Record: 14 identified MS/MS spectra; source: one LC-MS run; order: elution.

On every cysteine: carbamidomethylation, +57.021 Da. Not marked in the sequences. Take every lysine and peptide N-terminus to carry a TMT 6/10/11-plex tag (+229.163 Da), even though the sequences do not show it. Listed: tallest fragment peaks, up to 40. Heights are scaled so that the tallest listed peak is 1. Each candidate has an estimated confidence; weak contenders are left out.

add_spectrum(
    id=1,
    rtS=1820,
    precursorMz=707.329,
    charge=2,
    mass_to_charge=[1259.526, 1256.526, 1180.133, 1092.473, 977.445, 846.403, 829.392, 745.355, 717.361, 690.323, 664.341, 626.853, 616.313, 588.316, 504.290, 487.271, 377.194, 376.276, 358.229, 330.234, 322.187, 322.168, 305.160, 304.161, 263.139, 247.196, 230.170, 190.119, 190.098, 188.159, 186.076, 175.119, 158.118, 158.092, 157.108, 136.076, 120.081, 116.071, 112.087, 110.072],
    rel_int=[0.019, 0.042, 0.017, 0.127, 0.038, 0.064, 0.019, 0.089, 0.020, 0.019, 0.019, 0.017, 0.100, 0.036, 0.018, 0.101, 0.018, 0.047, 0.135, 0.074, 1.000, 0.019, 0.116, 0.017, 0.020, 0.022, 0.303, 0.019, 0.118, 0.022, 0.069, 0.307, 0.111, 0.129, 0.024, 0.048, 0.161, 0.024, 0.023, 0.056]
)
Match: QEEETMDFR (0.99)
Monoisotopic mass: 1412.6445 Da
Organism: Mus musculus
Order taken from the database: none
Interpreted peaks: 112.087 [imm. R-NH3]; 120.081 [imm. F]; 157.108 [y1-H2O]; 158.092 [y1-NH3]; 175.119 [y1]; 230.170 [intact tag]; 305.160 [y2-NH3]; 322.187 [y2]; 330.234 [a1]; 358.229 [b1]; 487.271 [b2]; 588.316 [a3]; 616.313 [b3]; 717.361 [a4]; 745.355 [b4]; 846.403 [b5]; 977.445 [b6]; 1092.473 [b7]

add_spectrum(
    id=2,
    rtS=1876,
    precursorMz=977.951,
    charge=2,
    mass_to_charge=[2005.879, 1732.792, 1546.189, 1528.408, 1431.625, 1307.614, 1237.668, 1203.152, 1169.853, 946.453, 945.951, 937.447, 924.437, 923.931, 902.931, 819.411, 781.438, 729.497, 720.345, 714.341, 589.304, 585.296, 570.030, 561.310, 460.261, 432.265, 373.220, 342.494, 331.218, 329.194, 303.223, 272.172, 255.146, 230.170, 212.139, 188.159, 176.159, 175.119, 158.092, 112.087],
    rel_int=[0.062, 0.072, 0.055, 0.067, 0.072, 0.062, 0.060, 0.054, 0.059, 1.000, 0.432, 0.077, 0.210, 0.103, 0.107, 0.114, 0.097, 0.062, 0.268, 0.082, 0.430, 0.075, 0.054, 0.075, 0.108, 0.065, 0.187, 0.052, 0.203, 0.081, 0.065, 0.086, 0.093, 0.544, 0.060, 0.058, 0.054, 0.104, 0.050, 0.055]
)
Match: TEEMVQTEEM(ox)ETPR (0.99)
Monoisotopic mass: 1953.8862 Da
Organism: Mus musculus
Order taken from the database: Q6-E11
Interpreted peaks: 112.087 [imm. R-NH3]; 158.092 [y1-NH3]; 175.119 [y1]; 230.170 [intact tag]; 255.146 [y2-NH3]; 272.172 [y2]; 303.223 [a1]; 331.218 [b1]; 373.220 [y3]; 432.265 [a2]; 460.261 [b2]; 561.310 [a3]; 585.296 [y5-CH4SO]; 589.304 [b3]; 714.341 [y6-CH4SO]; 720.345 [b4]; 819.411 [b5]; 945.951 [p-CH4SO²⁺]

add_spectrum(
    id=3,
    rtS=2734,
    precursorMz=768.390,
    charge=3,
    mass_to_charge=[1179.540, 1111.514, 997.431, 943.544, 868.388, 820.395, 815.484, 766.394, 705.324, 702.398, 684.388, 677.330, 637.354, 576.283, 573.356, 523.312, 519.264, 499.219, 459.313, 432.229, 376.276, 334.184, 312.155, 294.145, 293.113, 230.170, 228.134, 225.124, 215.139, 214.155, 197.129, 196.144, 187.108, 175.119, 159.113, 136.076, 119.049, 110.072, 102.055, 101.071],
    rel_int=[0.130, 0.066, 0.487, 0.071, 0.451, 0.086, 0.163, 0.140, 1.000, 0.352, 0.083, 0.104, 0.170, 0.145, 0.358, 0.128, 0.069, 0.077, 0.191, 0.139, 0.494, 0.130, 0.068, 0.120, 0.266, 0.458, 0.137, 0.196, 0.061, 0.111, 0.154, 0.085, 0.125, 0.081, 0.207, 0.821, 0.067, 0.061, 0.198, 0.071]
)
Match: SDSGEYELSVQIENM(ox)K (0.99)
Monoisotopic mass: 2302.1404 Da
Organism: Mus musculus
Order taken from the database: S1-D2, L8-I12
Interpreted peaks: 101.071 [imm. Q]; 102.055 [imm. E]; 136.076 [imm. Y]; 159.113 [SV-CO internal]; 187.108 [SV internal]; 228.134 [VQ internal]; 230.170 [intact tag]; 293.113 [EY internal]; 376.276 [y1]; 432.229 [b2]; 459.313 [y2-CH4SO]; 519.264 [b3]; 523.312 [y2]; 573.356 [y3-CH4SO]; 576.283 [b4]; 637.354 [y3]; 677.330 [a5]; 702.398 [y4-CH4SO]; 705.324 [b5]; 766.394 [y4]; 815.484 [y5-CH4SO]; 868.388 [b6]; 943.544 [y6-CH4SO]; 997.431 [b7]; 1179.540 [b9-H2O]

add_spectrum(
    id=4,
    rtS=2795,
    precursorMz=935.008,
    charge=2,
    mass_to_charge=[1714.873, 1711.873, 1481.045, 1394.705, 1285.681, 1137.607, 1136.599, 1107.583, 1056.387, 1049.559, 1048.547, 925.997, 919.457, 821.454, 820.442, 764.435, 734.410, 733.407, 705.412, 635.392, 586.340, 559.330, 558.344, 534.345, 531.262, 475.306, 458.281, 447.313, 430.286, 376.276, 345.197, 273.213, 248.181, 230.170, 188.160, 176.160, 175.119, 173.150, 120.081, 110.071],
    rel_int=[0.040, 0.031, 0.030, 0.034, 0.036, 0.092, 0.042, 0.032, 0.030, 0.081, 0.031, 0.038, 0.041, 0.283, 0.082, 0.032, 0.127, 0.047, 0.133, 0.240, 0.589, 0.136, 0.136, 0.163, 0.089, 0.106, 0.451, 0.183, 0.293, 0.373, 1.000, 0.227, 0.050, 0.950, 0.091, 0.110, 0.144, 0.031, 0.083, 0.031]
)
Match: DLQFSDIGETSAK (0.98)
Monoisotopic mass: 1867.9933 Da
Order taken from the database: D6-I7
Interpreted peaks: 120.081 [imm. F]; 230.170 [intact tag]; 345.197 [b1]; 376.276 [y1]; 430.286 [a2]; 447.313 [y2]; 458.281 [b2]; 534.345 [y3]; 558.344 [a3]; 586.340 [b3]; 635.392 [y4]; 705.412 [a4]; 733.407 [b4]; 764.435 [y5]; 820.442 [b5]; 821.454 [y6]; 925.997 [p-H2O²⁺]; 1048.547 [b7]; 1049.559 [y8]; 1136.599 [y9]; 1394.705 [y11-NH3]

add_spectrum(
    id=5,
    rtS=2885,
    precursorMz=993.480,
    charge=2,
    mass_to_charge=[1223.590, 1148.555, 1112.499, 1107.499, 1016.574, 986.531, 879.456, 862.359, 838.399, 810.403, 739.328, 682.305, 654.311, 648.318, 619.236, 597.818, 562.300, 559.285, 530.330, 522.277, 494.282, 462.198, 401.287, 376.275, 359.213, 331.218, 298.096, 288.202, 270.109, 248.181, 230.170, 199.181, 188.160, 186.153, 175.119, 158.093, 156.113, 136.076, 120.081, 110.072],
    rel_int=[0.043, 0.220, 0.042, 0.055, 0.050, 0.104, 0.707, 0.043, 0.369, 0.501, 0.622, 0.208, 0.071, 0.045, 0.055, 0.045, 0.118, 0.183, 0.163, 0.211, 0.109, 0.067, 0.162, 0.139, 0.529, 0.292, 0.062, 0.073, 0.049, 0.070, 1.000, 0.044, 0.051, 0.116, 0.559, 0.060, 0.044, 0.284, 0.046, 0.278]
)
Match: EYCGVPGDGYEELIR (0.99)
Monoisotopic mass: 1984.9403 Da
Organism: Mus musculus
Order taken from the database: P6-D8, G9-E11
Interpreted peaks: 136.076 [imm. Y]; 158.093 [y1-NH3]; 175.119 [y1]; 230.170 [intact tag]; 270.109 [PGD internal]; 288.202 [y2]; 331.218 [a1]; 359.213 [b1]; 401.287 [y3]; 494.282 [a2]; 522.277 [b2]; 530.330 [y4]; 619.236 [PGDGYE internal]; 654.311 [a3]; 682.305 [b3]; 739.328 [b4]; 810.403 [a5]; 838.399 [b5]; 879.456 [y7]; 1107.499 [b8]; 1148.555 [y10]

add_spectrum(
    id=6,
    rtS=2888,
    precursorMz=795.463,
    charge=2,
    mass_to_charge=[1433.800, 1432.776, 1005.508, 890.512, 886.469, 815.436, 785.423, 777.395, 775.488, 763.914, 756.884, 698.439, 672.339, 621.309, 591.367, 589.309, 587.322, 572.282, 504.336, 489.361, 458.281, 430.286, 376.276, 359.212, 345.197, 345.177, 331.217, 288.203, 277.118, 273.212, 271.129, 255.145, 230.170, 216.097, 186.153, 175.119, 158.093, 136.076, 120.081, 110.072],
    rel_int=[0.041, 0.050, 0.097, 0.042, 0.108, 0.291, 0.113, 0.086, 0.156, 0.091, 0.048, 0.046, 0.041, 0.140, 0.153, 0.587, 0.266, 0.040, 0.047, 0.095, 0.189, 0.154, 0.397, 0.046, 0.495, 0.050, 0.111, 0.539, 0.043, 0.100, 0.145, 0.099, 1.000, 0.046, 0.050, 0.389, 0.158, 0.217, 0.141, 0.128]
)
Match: DIEIDALSQK (0.99)
Monoisotopic mass: 1588.9078 Da
Organism: Mus musculus
Order taken from the database: none
Interpreted peaks: 230.170 [intact tag]; 345.197 [b1]; 376.276 [y1]; 430.286 [a2]; 458.281 [b2]; 504.336 [y2]; 587.322 [b3]; 591.367 [y3]; 775.488 [y5]; 815.436 [b5]; 886.469 [b6]; 890.512 [y6]

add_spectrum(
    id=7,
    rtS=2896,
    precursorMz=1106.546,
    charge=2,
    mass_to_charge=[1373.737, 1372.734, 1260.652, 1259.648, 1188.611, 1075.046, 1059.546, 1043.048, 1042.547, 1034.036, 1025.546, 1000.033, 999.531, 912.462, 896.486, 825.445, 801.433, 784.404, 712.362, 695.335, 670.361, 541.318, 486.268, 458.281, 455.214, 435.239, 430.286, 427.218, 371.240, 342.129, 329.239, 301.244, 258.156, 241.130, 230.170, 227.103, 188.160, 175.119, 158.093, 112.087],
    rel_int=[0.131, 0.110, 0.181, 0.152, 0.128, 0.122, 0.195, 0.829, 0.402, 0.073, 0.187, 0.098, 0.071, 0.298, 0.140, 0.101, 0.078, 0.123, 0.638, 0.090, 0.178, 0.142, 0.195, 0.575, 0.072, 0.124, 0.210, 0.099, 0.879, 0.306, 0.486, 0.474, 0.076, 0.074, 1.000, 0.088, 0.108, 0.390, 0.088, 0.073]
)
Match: VEM(ox)ENQIYAIPEDIM(ox)R (0.90)
Monoisotopic mass: 2211.0754 Da
Organism: Mus musculus
Order taken from the database: M3-D13, I14-M15
Interpreted peaks: 112.087 [imm. R-NH3]; 158.093 [y1-NH3]; 175.119 [y1]; 230.170 [intact tag]; 258.156 [y2-CH4SO]; 301.244 [a1]; 329.239 [b1]; 342.129 [PED internal]; 371.240 [y3-CH4SO]; 430.286 [a2]; 435.239 [y3]; 455.214 [IPED internal]; 458.281 [b2]; 486.268 [y4-CH4SO]; 541.318 [b3-CH4SO]; 670.361 [b4-CH4SO]; 712.362 [y6-CH4SO]; 784.404 [b5-CH4SO]; 825.445 [y7-CH4SO]; 896.486 [y8-CH4SO]; 912.462 [b6-CH4SO]; 1025.546 [b7-CH4SO]; 1059.546 [y9-CH4SO]; 1188.611 [b8-CH4SO]; 1259.648 [b9-CH4SO]; 1260.652 [b9-CH4SO+i]; 1372.734 [b10-CH4SO]; 1373.737 [b10-CH4SO+i]

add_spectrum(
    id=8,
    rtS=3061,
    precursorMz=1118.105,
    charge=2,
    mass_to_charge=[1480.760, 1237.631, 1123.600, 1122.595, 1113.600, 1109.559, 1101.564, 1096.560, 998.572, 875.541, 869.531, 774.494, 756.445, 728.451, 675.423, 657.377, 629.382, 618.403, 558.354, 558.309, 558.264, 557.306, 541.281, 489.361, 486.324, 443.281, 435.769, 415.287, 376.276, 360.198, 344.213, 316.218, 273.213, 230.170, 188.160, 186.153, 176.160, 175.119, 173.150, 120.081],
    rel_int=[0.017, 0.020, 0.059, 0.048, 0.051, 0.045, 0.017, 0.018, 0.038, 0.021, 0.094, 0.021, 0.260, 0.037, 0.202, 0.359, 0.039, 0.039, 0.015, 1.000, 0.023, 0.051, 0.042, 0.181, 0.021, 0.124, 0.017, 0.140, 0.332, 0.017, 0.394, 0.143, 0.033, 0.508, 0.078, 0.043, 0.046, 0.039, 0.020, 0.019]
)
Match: NVDVVLEDSCTVGEIK (0.99)
Monoisotopic mass: 2234.1870 Da
Organism: Mus musculus
Order taken from the database: S9-C10
Interpreted peaks: 230.170 [intact tag]; 316.218 [a1]; 344.213 [b1]; 376.276 [y1]; 415.287 [a2]; 443.281 [b2]; 489.361 [y2]; 541.281 [b3-NH3]; 558.309 [b3]; 618.403 [y3]; 629.382 [a4]; 657.377 [b4]; 675.423 [y4]; 728.451 [a5]; 756.445 [b5]; 774.494 [y5]; 869.531 [b6]; 875.541 [y6]; 998.572 [b7]; 1113.600 [b8]; 1122.595 [y8]; 1123.600 [y8+i]; 1237.631 [y9]

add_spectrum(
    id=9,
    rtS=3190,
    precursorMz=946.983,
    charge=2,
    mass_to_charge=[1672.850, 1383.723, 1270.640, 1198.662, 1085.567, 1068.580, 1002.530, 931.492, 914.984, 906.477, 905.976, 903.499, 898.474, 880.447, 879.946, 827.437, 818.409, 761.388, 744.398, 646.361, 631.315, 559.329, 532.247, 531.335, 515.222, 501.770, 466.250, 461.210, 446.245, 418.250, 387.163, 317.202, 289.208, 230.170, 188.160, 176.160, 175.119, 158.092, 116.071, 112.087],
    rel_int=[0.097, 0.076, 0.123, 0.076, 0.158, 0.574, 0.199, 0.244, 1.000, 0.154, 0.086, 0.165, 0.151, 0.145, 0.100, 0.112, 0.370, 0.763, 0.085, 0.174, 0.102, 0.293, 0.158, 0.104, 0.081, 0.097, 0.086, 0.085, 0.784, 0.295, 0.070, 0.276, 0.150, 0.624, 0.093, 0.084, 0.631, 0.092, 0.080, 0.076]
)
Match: SELSDGIAM(ox)LVAGNDR (0.99)
Monoisotopic mass: 1891.9512 Da
Organism: Mus musculus
Order taken from the database: G13-D15
Interpreted peaks: 112.087 [imm. R-NH3]; 158.092 [y1-NH3]; 175.119 [y1]; 230.170 [intact tag]; 289.208 [a1]; 317.202 [b1]; 387.163 [y3-NH3]; 418.250 [a2]; 446.245 [b2]; 461.210 [y4]; 515.222 [y5-NH3]; 531.335 [a3]; 532.247 [y5]; 559.329 [b3]; 631.315 [y6]; 646.361 [b4]; 744.398 [y7]; 761.388 [b5]; 818.409 [b6]; 827.437 [y8-CH4SO]; 898.474 [y9-CH4SO]; 903.499 [a7]; 914.984 [p-CH4SO²⁺]; 931.492 [b7]; 1002.530 [b8]; 1068.580 [y11-CH4SO]; 1085.567 [b9-CH4SO]; 1270.640 [y13-CH4SO]; 1383.723 [y14-CH4SO]

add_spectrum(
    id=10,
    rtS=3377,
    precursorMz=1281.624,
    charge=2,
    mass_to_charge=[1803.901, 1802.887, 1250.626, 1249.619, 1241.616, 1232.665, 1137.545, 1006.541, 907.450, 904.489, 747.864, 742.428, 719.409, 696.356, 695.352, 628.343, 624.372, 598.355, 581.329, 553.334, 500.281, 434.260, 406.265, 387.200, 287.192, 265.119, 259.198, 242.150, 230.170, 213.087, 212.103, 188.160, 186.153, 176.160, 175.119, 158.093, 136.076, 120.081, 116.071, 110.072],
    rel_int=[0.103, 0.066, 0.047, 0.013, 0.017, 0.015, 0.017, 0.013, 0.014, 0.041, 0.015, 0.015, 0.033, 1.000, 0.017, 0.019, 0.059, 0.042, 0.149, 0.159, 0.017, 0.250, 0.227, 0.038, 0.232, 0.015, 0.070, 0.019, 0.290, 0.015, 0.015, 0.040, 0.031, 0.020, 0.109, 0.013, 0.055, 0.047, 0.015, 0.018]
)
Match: GFFDPNTEENLTYLQLM(ox)ER (0.90)
Monoisotopic mass: 2561.2311 Da
Organism: Mus musculus
Order taken from the database: P5-N6, T7-E8, E9-E18
Interpreted peaks: 120.081 [imm. F]; 136.076 [imm. Y]; 158.093 [y1-NH3]; 175.119 [y1]; 212.103 [PN internal]; 213.087 [DP internal]; 230.170 [intact tag]; 242.150 [LQ internal]; 259.198 [a1]; 265.119 [TY internal]; 287.192 [b1]; 387.200 [y3-CH4SO]; 406.265 [a2]; 434.260 [b2]; 500.281 [y4-CH4SO]; 553.334 [a3]; 581.329 [b3]; 628.343 [y5-CH4SO]; 696.356 [b4]; 904.489 [y7-CH4SO]; 907.450 [b6]; 1137.545 [b8]; 1232.665 [y10-CH4SO]; 1249.619 [p-CH4SO²⁺]; 1802.887 [y15-CH4SO]; 1803.901 [y15-CH4SO+i]

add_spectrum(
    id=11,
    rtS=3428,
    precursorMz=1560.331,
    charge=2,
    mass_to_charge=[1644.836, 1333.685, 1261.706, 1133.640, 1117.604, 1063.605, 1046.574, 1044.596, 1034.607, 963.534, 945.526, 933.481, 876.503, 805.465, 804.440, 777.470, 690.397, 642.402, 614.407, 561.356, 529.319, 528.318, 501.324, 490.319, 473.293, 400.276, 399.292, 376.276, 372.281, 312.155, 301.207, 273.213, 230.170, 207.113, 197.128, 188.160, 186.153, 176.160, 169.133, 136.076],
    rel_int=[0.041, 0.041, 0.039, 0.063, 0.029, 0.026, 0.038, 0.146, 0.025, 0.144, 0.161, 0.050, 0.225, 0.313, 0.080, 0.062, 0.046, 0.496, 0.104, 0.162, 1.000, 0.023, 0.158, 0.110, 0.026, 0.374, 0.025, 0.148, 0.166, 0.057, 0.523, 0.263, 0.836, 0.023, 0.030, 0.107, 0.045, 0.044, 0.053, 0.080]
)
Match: AVEIYASVAQLTPVDSEALENEANK (0.99)
Monoisotopic mass: 3118.6440 Da
Organism: Mus musculus
Order taken from the database: V8-A9, L11-T12, P13-D15, S16-E17
Interpreted peaks: 136.076 [imm. Y]; 169.133 [PV-CO internal]; 197.128 [PV internal]; 230.170 [intact tag]; 273.213 [a1]; 301.207 [b1]; 312.155 [PVD internal]; 372.281 [a2]; 376.276 [y1]; 400.276 [b2]; 473.293 [y2-NH3]; 490.319 [y2]; 501.324 [a3]; 529.319 [b3]; 561.356 [y3]; 614.407 [a4]; 642.402 [b4]; 690.397 [y4]; 777.470 [a5]; 804.440 [y5]; 805.465 [b5]; 876.503 [b6]; 933.481 [y6]; 945.526 [b7-H2O]; 963.534 [b7]; 1044.596 [b8-H2O]; 1046.574 [y7]; 1117.604 [y8]; 1133.640 [b9]; 1261.706 [b10]; 1333.685 [y10]; 1644.836 [y13]

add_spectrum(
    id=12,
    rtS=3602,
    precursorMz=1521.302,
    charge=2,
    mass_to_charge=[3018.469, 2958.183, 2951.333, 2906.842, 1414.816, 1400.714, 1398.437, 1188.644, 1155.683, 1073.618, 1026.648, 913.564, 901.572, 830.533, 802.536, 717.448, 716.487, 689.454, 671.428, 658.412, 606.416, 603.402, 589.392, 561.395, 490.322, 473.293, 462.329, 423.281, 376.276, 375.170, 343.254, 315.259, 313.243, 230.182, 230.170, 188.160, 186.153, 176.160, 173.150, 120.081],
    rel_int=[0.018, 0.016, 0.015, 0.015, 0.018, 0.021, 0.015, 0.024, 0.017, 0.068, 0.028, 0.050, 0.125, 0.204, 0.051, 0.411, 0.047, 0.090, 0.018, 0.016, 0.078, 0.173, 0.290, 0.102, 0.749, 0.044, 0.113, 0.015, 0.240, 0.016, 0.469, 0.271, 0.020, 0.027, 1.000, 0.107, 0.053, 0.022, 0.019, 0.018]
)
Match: LFVQLAGDDM(ox)EVSATELM(ox)NILNK (0.99)
Monoisotopic mass: 3040.5867 Da
Organism: Mus musculus
Order taken from the database: G7-D8, M10-N19, L21-N22
Interpreted peaks: 120.081 [imm. F]; 230.170 [intact tag]; 315.259 [a1]; 343.254 [b1]; 375.170 [LM(ox)N internal]; 376.276 [y1]; 462.329 [a2]; 473.293 [y2-NH3]; 490.322 [b2]; 561.395 [a3]; 589.392 [b3]; 603.402 [y3]; 689.454 [a4]; 716.487 [y4]; 717.448 [b4]; 802.536 [a5]; 830.533 [b5]; 901.572 [b6]; 913.564 [y6-CH4SO]; 1026.648 [y7-CH4SO]; 1073.618 [b8]; 1188.644 [b9]; 1414.816 [y11-CH4SO]

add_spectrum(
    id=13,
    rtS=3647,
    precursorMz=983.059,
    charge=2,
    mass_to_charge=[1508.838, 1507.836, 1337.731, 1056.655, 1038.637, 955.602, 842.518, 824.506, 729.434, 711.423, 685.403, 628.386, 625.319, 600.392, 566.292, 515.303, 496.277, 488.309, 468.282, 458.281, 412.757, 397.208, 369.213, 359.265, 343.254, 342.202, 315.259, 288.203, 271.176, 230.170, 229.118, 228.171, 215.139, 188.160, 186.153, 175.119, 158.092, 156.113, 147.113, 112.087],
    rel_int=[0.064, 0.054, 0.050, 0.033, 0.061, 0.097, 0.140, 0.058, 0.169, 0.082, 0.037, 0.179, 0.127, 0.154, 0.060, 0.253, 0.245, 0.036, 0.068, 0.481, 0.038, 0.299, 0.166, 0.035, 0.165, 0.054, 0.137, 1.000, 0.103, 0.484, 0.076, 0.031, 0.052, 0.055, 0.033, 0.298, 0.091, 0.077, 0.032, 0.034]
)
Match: LDGITLLTLTEYDLR (0.99)
Monoisotopic mass: 1964.1033 Da
Organism: Mus musculus
Order taken from the database: L9-E11, Y12-D13
Interpreted peaks: 112.087 [imm. R-NH3]; 158.092 [y1-NH3]; 175.119 [y1]; 215.139 [IT internal]; 229.118 [DL internal]; 230.170 [intact tag]; 271.176 [y2-NH3]; 288.203 [y2]; 315.259 [a1]; 343.254 [b1]; 458.281 [b2]; 515.303 [b3]; 566.292 [y4]; 600.392 [a4]; 628.386 [b4]; 711.423 [b5-H2O]; 729.434 [b5]; 824.506 [b6-H2O]; 842.518 [b6]; 955.602 [b7]; 1038.637 [b8-H2O]; 1056.655 [b8]; 1337.731 [y11]; 1507.836 [y13]; 1508.838 [y13+i]

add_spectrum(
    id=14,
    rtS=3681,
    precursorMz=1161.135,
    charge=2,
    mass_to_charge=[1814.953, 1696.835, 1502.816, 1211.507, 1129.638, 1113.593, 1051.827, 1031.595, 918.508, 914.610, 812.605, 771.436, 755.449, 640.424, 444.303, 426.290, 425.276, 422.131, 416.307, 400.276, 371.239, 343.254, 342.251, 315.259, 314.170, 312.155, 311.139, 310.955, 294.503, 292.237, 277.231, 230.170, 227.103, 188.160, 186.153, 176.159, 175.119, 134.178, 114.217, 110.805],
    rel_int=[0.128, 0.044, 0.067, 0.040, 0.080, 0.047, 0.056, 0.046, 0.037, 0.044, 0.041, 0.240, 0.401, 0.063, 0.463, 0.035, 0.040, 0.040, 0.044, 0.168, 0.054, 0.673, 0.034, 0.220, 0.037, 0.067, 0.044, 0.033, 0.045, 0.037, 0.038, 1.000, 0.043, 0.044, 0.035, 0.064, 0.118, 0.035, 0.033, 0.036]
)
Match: LTPVDYLLGVADLTGELM(ox)R (0.90)
Monoisotopic mass: 2320.2551 Da
Organism: Mus musculus
Order taken from the database: P3-V4, L8-M18
Interpreted peaks: 175.119 [y1]; 230.170 [intact tag]; 312.155 [PVD internal]; 315.259 [a1]; 343.254 [b1]; 371.239 [y3-CH4SO]; 416.307 [a2]; 426.290 [b2-H2O]; 444.303 [b2]; 640.424 [b4]; 755.449 [b5]; 771.436 [y7-CH4SO]; 918.508 [b6]; 1031.595 [b7]; 1113.593 [y11-CH4SO]; 1502.816 [y14-CH4SO]

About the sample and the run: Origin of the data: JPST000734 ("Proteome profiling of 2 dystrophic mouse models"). In terms of species, the sample is from Mus musculus. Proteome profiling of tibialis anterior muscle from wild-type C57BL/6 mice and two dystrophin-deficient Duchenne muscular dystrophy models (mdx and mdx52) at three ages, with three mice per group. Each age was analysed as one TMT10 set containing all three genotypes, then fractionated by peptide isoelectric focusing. Conditions of this sample: strain: C57BL/6 background; material: tibialis anterior muscle; health: mixed: healthy and Duchenne muscular dystrophy models; time: 80 weeks of age; multiplexed genotypes: wild type, mdx, mdx52 (3 mice each); fraction: IEF fraction 14. The sample was digested using trypsin. Spectra were recorded on Q Exactive using HCD fragmentation.